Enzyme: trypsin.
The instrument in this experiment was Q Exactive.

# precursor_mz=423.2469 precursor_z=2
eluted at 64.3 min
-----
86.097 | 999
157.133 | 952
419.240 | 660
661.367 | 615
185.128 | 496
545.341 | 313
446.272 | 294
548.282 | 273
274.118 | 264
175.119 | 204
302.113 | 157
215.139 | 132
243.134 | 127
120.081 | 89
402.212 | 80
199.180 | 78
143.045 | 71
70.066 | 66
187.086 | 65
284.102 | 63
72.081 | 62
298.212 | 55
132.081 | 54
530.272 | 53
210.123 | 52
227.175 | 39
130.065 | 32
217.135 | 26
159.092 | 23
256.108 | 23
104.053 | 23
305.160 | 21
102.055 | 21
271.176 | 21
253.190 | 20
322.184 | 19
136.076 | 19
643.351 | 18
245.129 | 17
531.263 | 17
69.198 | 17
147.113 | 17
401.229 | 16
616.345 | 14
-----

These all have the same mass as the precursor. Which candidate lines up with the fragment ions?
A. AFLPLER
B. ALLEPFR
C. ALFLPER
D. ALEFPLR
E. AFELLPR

Selected: B, ALLEPFR. For the b and y ions, the match counts are 1 for A, 7 for B, 3 for C, 3 for D and 1 for E.

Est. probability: 99%
Interpreted peaks: y1 +R at 175.119, y2 +F at 322.184, y3 +P at 419.240, y4 +E at 548.282, y5 +L at 661.367, b2 +AL at 185.128, b3 +L at 298.212, y2-NH3 at 305.160, y3-H2O at 401.229, y3-NH3 at 402.212, y4-H2O at 530.272, y5-H2O at 643.351, a2 at 157.133, internal LL-CO at 199.180, internal LE-CO at 215.139, internal PF-CO at 217.135, internal LL at 227.175, internal LE at 243.134, internal PF at 245.129, imm. P at 70.066, imm. L/I at 86.097, imm. E at 102.055, imm. F at 120.081